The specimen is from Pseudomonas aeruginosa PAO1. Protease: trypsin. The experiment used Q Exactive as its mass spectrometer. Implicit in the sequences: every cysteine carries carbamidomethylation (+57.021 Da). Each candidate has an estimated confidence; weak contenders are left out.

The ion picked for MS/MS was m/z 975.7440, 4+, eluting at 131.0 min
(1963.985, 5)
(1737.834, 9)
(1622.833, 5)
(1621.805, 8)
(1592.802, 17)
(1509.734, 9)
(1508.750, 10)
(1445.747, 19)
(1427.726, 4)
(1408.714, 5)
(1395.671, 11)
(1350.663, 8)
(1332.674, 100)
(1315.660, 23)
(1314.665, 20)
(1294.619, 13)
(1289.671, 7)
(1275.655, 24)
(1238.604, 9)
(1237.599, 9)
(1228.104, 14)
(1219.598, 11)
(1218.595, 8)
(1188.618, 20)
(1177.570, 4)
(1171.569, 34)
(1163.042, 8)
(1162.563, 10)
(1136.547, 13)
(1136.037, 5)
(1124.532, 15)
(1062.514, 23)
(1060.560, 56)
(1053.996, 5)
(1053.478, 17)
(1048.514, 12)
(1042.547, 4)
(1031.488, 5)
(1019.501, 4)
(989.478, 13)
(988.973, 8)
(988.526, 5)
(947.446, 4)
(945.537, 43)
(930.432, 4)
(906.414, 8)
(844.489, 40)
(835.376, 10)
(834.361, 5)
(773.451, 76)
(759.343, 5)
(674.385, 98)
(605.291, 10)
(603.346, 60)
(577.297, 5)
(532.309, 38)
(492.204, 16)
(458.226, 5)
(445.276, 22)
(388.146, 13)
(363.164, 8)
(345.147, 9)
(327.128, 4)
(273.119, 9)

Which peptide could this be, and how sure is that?
FSQELNDLTGLAFRPGDDFFALIGSQDTAVAASGQLK (near certain)

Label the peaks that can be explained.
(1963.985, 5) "unassigned"
(1737.834, 9) "unassigned"
(1622.833, 5) "unassigned"
(1621.805, 8) "unassigned"
(1592.802, 17) "b14+"
(1509.734, 9) "unassigned"
(1508.750, 10) "unassigned"
(1445.747, 19) "y15+"
(1427.726, 4) "unassigned"
(1408.714, 5) "unassigned"
(1395.671, 11) "unassigned"
(1350.663, 8) "unassigned"
(1332.674, 100) "y14+"
(1315.660, 23) "y14-NH3+"
(1314.665, 20) "y14-H2O+"
(1294.619, 13) "unassigned"
(1289.671, 7) "unassigned"
(1275.655, 24) "y13+"
(1238.604, 9) "unassigned"
(1237.599, 9) "unassigned"
(1228.104, 14) "b22++"
(1219.598, 11) "b22-NH3++"
(1218.595, 8) "b11+"
(1188.618, 20) "y12+"
(1177.570, 4) "unassigned"
(1171.569, 34) "b21++"
(1163.042, 8) "b21-NH3++"
(1162.563, 10) "b21-H2O++"
(1136.547, 13) "unassigned"
(1136.037, 5) "b20++"
(1124.532, 15) "unassigned"
(1062.514, 23) "b19++"
(1060.560, 56) "y11+"
(1053.996, 5) "b19-NH3++"
(1053.478, 17) "unassigned"
(1048.514, 12) "unassigned"
(1042.547, 4) "y11-H2O+"
(1031.488, 5) "unassigned"
(1019.501, 4) "unassigned"
(989.478, 13) "b18++ 13C"
(988.973, 8) "b18++"
(988.526, 5) "unassigned"
(947.446, 4) "b8+"
(945.537, 43) "y10+"
(930.432, 4) "unassigned"
(906.414, 8) "unassigned"
(844.489, 40) "y9+"
(835.376, 10) "unassigned"
(834.361, 5) "b7+"
(773.451, 76) "y8+"
(759.343, 5) "unassigned"
(674.385, 98) "y7+"
(605.291, 10) "b5+"
(603.346, 60) "y6+"
(577.297, 5) "a5+"
(532.309, 38) "y5+"
(492.204, 16) "b4+"
(458.226, 5) "internal SQEL"
(445.276, 22) "y4+"
(388.146, 13) "internal GSQD"
(363.164, 8) "b3+"
(345.147, 9) "unassigned"
(327.128, 4) "unassigned"
(273.119, 9) "internal GSQ"

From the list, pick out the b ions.
b3, b4, b5, b7, b8, b11, b14, b18, b19, b20, b21 and b22.